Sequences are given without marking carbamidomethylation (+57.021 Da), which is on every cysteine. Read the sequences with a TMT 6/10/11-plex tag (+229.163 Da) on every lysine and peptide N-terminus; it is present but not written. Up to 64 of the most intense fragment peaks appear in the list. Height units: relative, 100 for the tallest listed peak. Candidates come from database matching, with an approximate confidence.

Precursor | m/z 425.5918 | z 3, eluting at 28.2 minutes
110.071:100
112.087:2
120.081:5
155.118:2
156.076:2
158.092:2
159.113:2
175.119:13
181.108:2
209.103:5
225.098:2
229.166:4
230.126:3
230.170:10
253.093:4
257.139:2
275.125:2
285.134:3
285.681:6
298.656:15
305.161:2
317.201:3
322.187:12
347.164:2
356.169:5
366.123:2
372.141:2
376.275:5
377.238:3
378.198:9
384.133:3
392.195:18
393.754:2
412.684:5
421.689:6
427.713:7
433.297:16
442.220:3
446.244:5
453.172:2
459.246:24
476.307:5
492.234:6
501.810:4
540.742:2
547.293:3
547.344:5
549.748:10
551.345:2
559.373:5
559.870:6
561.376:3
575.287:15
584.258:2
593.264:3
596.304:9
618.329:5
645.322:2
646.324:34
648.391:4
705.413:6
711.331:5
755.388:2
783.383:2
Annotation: Imm-H (110.07) | y2 (433.30) | tag ion (230.17) | y3++ (285.68) | b5 (705.41) | b2 (476.31) | y1 (376.28) | Imm-F (120.08) | b3 (547.34) | b4 (648.39) | b1 (377.24)
Peptide candidates:
- FVATGHGK | 99%
Mods: only the fixed ones
Elemental formula: C53[13C]8H97N13[15N]2O14
Calculated mass: 1273.7549 Da
Backbone bonds with an ion: 7 of 7
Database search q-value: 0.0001
Protein match: Lymphocyte-specific protein 1 (Lsp1, P19973)
Protein positions: 311-318
Measured neutral mass: 1273.754 Da
Order not fixed by the main ion series: none
Apparently also in the isolation window: SEEAHAEDSVMDHHFR [z=5] - y1 (175.12) | y2 (322.19) | b2 (446.24) | y3 (459.25) | b3 (575.29) | y4 (596.30) | b4 (646.32) | y5 (711.33) | b5 (783.38)

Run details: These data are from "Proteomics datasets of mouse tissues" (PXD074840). The sample comes from Mus musculus. Recorded for this sample: strain: C57BL/6N; sex: male and female mixed in TMT set. The digestion used trypsin. Instrument: Orbitrap Exploris 240; fragmentation: HCD.